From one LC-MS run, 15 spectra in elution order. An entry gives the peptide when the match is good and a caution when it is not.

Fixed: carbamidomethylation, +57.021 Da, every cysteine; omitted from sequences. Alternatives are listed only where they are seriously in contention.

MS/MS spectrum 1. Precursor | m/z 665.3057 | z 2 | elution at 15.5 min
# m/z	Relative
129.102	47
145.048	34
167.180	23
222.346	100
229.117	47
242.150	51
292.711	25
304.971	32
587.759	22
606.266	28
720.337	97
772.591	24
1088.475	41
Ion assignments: 720.337 y7; 1088.475 y10; 242.150 b2
Ranked matches:
1. IQCAHGACVASR: weak, 60%
Neutral mass: 1328.597 Da

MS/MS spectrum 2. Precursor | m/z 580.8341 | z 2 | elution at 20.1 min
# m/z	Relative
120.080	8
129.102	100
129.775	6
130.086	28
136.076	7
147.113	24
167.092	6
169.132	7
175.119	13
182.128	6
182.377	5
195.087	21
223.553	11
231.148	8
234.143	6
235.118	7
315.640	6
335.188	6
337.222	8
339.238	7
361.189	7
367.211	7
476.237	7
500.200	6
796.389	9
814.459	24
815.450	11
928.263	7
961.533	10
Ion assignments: 147.113 y1; 476.237 y4; 814.459 y7; 961.533 y8; 129.102 y1-H2O; 130.086 y1-NH3; 182.128 b2-H2O; 339.238 internal PLK; 120.080 F immonium
Ranked matches:
1. KAFPLKAEEK: strong, 90%
Share of listed intensity explained: 56%
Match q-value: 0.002
Organism: Mus musculus
Neutral mass: 1159.654 Da

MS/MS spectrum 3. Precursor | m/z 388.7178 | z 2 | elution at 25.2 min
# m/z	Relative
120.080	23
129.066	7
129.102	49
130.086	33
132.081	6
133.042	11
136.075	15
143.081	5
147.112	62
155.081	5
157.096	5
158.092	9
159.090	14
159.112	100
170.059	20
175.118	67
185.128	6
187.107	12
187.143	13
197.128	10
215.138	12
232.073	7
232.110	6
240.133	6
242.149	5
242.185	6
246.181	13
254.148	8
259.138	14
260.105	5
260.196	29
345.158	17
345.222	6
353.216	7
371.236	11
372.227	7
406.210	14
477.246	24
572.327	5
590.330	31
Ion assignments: 147.112 y1; 246.181 y2; 406.210 y3; 477.246 y4; 590.330 y5; 187.107 b2; 129.102 y1-H2O; 130.086 y1-NH3; 353.216 b4-H2O; 159.112 a2; 185.128 internal IA; 232.073 internal AC; 232.110 internal CV-CO; 260.105 internal CV; 345.158 internal IAC; 133.042 C(cam) immonium
Ranked matches:
1. SVIACVK: very strong, 99%
Share of listed intensity explained: 57%
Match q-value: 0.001
Organism: Mus musculus
Neutral mass: 775.421 Da

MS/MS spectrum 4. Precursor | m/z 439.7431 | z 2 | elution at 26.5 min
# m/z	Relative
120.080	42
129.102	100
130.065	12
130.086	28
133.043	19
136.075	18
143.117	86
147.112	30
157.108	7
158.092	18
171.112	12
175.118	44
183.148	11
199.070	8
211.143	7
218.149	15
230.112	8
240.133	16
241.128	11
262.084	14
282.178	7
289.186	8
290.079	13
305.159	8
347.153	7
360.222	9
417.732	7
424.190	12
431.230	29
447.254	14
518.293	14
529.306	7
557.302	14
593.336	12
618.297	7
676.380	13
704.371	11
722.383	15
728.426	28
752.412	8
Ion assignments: 175.118 y1; 593.336 y5; 722.383 y6; 557.302 b5; 704.371 b6; 157.108 y1-H2O; 158.092 y1-NH3; 305.159 y2-NH3; 529.306 a5; 676.380 a6; 431.230 precursor-NH3++; 120.080 F immonium
Ranked matches:
1. REGLTFR: strong, 95%
Share of listed intensity explained: 30%
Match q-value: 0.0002
Organism: Mus musculus
Neutral mass: 877.472 Da
Probably mixed in: GLCEKPLASAAAK (3+), giving 147.112 y1; 171.112 b2; 218.149 y2; 289.186 y3; 360.222 y4; 447.254 y5; 518.293 y6; 728.426 y8

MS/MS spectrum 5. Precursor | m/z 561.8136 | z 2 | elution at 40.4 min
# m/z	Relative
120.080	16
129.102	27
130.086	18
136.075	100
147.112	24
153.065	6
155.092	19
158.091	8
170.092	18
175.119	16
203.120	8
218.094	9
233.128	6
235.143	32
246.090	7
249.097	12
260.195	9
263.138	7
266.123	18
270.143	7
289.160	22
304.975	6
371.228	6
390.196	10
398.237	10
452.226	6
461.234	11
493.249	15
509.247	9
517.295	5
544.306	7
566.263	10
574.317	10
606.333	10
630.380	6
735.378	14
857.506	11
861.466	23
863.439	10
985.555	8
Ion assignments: 147.112 y1; 260.195 y2; 517.295 y4; 630.380 y5; 857.506 y7; 985.555 y8; 266.123 b2; 493.249 b4; 606.333 b5; 735.378 b6; 863.439 b7; 129.102 y1-H2O; 130.086 y1-NH3; 371.228 y3-NH3; 249.097 b2-NH3
Ranked matches:
1. HQNILEQLK: very strong, 99%
Share of listed intensity explained: 34%
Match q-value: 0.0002
Organism: Mus musculus
Neutral mass: 1121.613 Da
Probably mixed in: VYSSLLANEK (2+), giving 263.138 b2; 390.196 y3; 461.234 y4; 574.317 y5; 861.466 y8

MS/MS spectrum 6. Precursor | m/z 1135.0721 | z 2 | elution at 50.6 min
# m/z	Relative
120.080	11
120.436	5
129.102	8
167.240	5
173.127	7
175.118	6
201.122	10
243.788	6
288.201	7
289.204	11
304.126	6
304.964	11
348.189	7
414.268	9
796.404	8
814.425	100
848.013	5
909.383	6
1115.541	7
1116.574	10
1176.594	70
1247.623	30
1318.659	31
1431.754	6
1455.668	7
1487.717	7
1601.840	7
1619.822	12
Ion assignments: 814.425 y8; 1176.594 y12; 1247.623 y13; 1431.754 y15; 1619.822 y17; 201.122 b2; 348.189 b3; 1318.659 b14; 129.102 y1-H2O; 796.404 y8-H2O; 1601.840 y17-H2O; 173.127 a2; 120.080 F immonium
Ranked matches:
1. SIFSSQSTLAAPAGHPPTSGVEK: strong, 90%
Share of listed intensity explained: 75%
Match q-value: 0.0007
Organism: Mus musculus
Neutral mass: 2268.130 Da

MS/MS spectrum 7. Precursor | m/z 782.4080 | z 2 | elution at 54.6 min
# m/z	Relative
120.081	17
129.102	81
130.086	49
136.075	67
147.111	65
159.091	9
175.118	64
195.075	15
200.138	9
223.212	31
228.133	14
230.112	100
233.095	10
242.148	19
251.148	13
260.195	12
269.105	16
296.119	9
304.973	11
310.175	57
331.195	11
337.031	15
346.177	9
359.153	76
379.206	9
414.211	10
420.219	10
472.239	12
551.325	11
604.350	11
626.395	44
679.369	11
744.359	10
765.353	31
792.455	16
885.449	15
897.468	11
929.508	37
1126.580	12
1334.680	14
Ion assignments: 147.111 y1; 310.175 y2; 551.325 y4; 679.369 y5; 792.455 y6; 929.508 y7; 1334.680 y10; 230.112 b2; 359.153 b3; 472.239 b4; 885.449 b7; 1126.580 b9; 129.102 y1-H2O; 130.086 y1-NH3; 420.219 y3-H2O; 242.148 internal LQ; 251.148 internal HL; 379.206 internal HLQ; 414.211 internal LYH; 136.075 Y immonium
Ranked matches:
1. TQELYHLQLQYK: very strong, 99%
Share of listed intensity explained: 66%
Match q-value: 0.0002
Organism: Mus musculus
Neutral mass: 1562.801 Da

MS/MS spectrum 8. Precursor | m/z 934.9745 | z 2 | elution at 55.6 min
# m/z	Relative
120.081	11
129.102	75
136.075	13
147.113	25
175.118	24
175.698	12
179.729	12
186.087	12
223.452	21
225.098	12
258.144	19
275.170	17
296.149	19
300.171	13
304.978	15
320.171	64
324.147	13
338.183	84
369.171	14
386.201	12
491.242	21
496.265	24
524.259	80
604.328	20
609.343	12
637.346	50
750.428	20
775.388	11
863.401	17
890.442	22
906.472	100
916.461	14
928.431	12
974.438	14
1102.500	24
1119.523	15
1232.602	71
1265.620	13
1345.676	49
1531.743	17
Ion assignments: 147.113 y1; 275.170 y2; 491.242 y4; 604.328 y5; 863.401 y8; 1119.523 y10; 1232.602 y11; 1345.676 y12; 338.183 b3; 524.259 b4; 637.346 b5; 750.428 b6; 1265.620 b11; 129.102 y1-H2O; 258.144 y2-NH3; 386.201 y3-H2O; 974.438 y9-NH3; 1102.500 y10-NH3; 320.171 b3-H2O; 496.265 a4; 186.087 internal QG; 225.098 internal SH; 300.171 internal WL
Ranked matches:
1. ISHWLLQQGSDLSEQK: very strong, 99%
Share of listed intensity explained: 69%
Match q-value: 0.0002
Organism: Mus musculus
Neutral mass: 1867.934 Da

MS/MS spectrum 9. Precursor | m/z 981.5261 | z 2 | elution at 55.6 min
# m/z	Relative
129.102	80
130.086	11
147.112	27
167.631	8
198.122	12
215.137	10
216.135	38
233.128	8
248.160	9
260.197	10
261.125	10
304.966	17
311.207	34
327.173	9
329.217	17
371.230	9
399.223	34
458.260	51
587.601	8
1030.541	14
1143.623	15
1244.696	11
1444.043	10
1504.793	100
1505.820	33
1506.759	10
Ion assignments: 147.112 y1; 260.197 y2; 1030.541 y9; 1143.623 y10; 1244.696 y11; 1504.793 y13; 216.135 b2; 329.217 b3; 458.260 b4; 129.102 y1-H2O; 130.086 y1-NH3; 198.122 b2-H2O; 311.207 b3-H2O; 215.137 internal TL; 371.230 internal KLE
Ranked matches:
1. SKLEPYTLSEQQANLIK: very strong, 99%
Share of listed intensity explained: 74%
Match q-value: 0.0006
Organism: Mus musculus
Neutral mass: 1961.038 Da

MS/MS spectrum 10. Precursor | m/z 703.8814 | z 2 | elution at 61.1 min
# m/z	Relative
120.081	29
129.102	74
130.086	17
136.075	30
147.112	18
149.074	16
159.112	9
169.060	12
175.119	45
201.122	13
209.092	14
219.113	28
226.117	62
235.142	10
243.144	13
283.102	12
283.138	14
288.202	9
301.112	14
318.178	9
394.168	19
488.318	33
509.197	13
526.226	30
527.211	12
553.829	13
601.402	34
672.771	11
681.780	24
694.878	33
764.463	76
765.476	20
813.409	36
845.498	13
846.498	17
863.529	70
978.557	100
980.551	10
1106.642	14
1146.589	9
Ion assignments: 175.119 y1; 288.202 y2; 488.318 y4; 601.402 y5; 764.463 y6; 863.529 y7; 978.557 y8; 1106.642 y9; 553.829 y9++; 301.112 b3; 846.498 y7-NH3; 169.060 b2-H2O; 283.102 b3-H2O; 526.226 b5-H2O; 527.211 b5-NH3; 694.878 precursor-H2O++; 201.122 internal LS; 243.144 internal NK; 136.075 Y immonium
Ranked matches:
1. EGNKDVYLSLLR: very strong, 99%
Share of listed intensity explained: 56%
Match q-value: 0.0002
Neutral mass: 1405.748 Da

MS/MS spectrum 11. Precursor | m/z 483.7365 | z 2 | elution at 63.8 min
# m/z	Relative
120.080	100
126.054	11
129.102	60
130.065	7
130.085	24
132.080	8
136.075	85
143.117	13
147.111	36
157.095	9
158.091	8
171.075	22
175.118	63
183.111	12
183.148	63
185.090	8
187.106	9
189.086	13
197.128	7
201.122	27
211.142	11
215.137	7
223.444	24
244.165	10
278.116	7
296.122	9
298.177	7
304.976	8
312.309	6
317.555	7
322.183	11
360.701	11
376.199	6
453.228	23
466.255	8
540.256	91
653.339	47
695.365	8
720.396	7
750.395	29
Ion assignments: 175.118 y1; 322.183 y2; 453.228 y3; 540.256 y4; 653.339 y5; 750.395 y6; 158.091 y1-NH3; 296.122 b3-H2O; 189.086 a2; 157.095 internal SP-CO; 183.111 internal LS-H2O; 183.148 internal PL-CO; 185.090 internal SP; 201.122 internal LS; 211.142 internal PL; 120.080 F immonium
Ranked matches:
1. ESPLSMFR: very strong, 99%
Share of listed intensity explained: 57%
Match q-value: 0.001
Organism: Mus musculus
Neutral mass: 965.458 Da

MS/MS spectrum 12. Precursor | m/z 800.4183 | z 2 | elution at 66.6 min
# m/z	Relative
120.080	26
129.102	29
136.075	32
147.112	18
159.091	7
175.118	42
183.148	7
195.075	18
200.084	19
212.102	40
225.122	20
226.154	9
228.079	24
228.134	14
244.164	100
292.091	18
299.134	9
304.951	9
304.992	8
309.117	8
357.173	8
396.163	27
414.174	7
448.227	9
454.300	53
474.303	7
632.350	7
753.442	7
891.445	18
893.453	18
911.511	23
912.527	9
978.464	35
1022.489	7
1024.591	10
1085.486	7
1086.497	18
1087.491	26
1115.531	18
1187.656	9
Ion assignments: 147.112 y1; 244.164 y2; 454.300 y4; 753.442 y7; 911.511 y9; 1024.591 y10; 1187.656 y11; 212.102 b2; 129.102 y1-H2O; 226.154 y2-H2O; 195.075 b2-NH3; 309.117 b3-NH3; 299.134 internal PNS; 136.075 Y immonium
Ranked matches:
1. NPNSYLSAGEIPLPK: very strong, 99%
Share of listed intensity explained: 47%
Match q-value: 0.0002
Organism: Mus musculus
Neutral mass: 1598.822 Da

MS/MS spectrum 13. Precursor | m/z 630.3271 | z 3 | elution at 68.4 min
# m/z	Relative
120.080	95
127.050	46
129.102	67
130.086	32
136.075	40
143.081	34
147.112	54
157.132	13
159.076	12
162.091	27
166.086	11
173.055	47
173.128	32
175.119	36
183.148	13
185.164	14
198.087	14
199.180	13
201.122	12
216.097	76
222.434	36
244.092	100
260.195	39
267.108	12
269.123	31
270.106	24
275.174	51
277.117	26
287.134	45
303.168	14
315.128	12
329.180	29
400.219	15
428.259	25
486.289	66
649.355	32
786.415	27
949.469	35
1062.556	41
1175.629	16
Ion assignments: 147.112 y1; 260.195 y2; 486.289 y4; 649.355 y5; 786.415 y6; 949.469 y7; 1062.556 y8; 1175.629 y9; 173.055 b2; 244.092 b3; 315.128 b4; 129.102 y1-H2O; 130.086 y1-NH3; 216.097 a3; 287.134 a4; 143.081 internal AA; 159.076 internal AS; 329.180 internal SQL; 400.219 internal ASQL; 136.075 Y immonium
Ranked matches:
1. GDAAASQLILYHYPELK: very strong, 99%
Share of listed intensity explained: 60%
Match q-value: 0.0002
Organism: Mus musculus
Neutral mass: 1887.959 Da

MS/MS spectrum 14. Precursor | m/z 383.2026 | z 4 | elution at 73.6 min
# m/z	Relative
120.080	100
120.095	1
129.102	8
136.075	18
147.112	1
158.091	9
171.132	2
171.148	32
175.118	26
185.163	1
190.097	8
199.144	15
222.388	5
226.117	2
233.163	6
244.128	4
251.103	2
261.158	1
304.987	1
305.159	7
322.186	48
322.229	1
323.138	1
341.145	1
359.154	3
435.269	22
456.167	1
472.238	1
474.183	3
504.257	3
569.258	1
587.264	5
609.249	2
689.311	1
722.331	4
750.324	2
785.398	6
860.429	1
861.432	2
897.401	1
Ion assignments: 175.118 y1; 322.186 y2; 435.269 y3; 860.429 y6; 199.144 b2; 785.398 b7; 158.091 y1-NH3; 305.159 y2-NH3; 171.148 a2; 233.163 internal FL-CO; 244.128 internal DK; 261.158 internal FL; 359.154 internal DDK; 472.238 internal LDDK; 474.183 internal DDKD; 120.080 F immonium; 136.075 Y immonium
Ranked matches:
1. VVLDDKDYFLFR: very strong, 99%
Share of listed intensity explained: 84%
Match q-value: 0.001
Neutral mass: 1528.781 Da

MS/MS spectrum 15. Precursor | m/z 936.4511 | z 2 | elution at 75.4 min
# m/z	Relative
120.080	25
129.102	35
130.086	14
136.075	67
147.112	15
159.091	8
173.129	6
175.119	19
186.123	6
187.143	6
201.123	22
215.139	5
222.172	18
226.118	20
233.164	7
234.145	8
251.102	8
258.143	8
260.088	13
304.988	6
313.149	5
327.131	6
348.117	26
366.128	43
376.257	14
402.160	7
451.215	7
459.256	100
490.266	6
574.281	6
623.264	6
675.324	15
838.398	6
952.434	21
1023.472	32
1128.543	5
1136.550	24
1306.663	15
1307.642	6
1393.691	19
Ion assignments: 147.112 y1; 234.145 y2; 459.256 y4; 574.281 y5; 675.324 y6; 838.398 y7; 952.434 y8; 1023.472 y9; 1136.550 y10; 1306.663 y12; 1393.691 y13; 251.102 b2; 366.128 b3; 623.264 b6; 129.102 y1-H2O; 130.086 y1-NH3; 348.117 b3-H2O; 173.129 internal IS-CO; 201.123 internal IS; 226.118 internal PQ; 258.143 internal ISG; 313.149 internal PQS; 136.075 Y immonium
Ranked matches:
1. YSDISGLLANYTDPQSK: very strong, 99%
Share of listed intensity explained: 76%
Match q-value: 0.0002
Organism: Mus musculus
Neutral mass: 1870.888 Da

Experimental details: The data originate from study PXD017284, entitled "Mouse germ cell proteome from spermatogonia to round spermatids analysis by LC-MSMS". Biological source: Mus musculus. Sample details: material: male germ cells; fraction: fraction 3. The proteins had been digested by trypsin. MS/MS on Q Exactive HF, fragmentation by HCD.